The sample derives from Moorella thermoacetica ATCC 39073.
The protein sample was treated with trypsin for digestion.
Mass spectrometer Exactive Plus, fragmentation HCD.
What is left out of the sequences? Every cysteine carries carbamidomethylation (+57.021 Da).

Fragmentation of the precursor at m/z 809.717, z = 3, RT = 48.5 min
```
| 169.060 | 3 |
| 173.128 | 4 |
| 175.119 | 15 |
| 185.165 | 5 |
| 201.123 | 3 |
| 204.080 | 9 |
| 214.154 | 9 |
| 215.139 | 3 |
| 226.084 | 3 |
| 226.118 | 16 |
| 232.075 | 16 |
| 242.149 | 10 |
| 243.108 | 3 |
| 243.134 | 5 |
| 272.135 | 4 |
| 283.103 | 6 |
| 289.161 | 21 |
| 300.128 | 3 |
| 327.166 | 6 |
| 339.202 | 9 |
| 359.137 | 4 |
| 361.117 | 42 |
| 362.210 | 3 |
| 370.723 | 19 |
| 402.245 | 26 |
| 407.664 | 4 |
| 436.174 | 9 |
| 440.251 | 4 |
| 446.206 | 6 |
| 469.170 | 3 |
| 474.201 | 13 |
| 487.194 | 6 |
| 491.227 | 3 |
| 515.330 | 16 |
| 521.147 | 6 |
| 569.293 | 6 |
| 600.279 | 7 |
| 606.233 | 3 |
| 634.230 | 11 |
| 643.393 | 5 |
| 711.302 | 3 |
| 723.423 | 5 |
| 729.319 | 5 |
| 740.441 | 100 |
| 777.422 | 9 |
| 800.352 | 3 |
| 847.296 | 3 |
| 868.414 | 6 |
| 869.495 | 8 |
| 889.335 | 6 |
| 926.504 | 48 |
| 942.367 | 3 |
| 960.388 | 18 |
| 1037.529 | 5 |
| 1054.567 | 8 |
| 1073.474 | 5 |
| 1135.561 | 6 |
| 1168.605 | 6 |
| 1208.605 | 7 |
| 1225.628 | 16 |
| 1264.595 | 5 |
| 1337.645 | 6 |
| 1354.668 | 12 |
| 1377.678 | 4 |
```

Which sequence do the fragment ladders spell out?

The precursor ion at m/z 809.717 carries charge 3+, so its neutral mass is 2426.129 Da.

Take water plus a proton (19.018) as the start and read the y series from the C-terminus:
y1 175.119: +156.101 = R
y2 289.161: +114.042 = N
y3 402.245: +113.084 = L/I
y4 515.330: +113.085 = L/I
y5 643.393: +128.063 = Q
y6 740.441: +97.048 = P
y(n) 926.504: +186.063 = a gap that may be W, or A + D, or E + G (this step gives no order)
y(n) 1054.567: +128.063 = Q
y(n) 1168.605: +114.038 = N
y(n) 1225.628: +57.023 = G
y(n) 1354.668: +129.040 = E
Interval from the last y ion to the full peptide (MH+): 1072.47 = residues left unassigned

b ions read from the N-terminal end; the starting point is a proton (1.007):
b2 232.075: +231.068 = a gap that may be A + C(+57.02) (this step gives no order)
b3 361.117: +129.042 = E
b4 474.201: +113.084 = L/I
b5 634.230: +160.029 = C(+57.02)
b(n) 960.388: +326.158 = residues left unassigned
b(n) 1073.474: +113.086 = L/I

What the steps support is [231.068]ELC[326.158]LEGNQ[186.063]PQLLNR; they leave the rest open. L stands for leucine or isoleucine, which have the same mass.

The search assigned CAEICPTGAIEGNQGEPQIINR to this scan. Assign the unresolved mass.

C(cam)A accounts for the 231.068 gap (calc. 231.068).
PTGA accounts for the 326.158 gap (calc. 326.159).
GE accounts for the 186.063 gap (calc. 186.064).
Calculated mass 2426.132 Da; observed 2426.129 Da.

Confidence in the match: 0.99
Ions assigned:
740.441	y6
926.504	y8
361.117	b3
402.245	y3
289.161	y2
370.723	y6(2+)
960.388	b9
226.118	int. PQ
232.075	b2
1225.628	y11
515.330	y4
175.119	y1
474.201	b4
1354.668	y12
634.230	b5
242.149	int. QI
214.154	int. QI-28
339.202	int. PQI
204.080	a2
1054.567	y9
1208.605	y11-17
327.166	int. PTGA
1337.645	y12-17
446.206	a4
1168.605	y10
569.293	int. PTGAIE
643.393	y5
1037.529	y9-17
1073.474	b10
243.134	int. EI
272.135	y2-17
440.251	int. PTGAI
359.137	int. CPT
362.210	y6-17(2+)
300.128	int. GNQ
243.108	int. NQ
215.139	int. EI-28
606.233	a5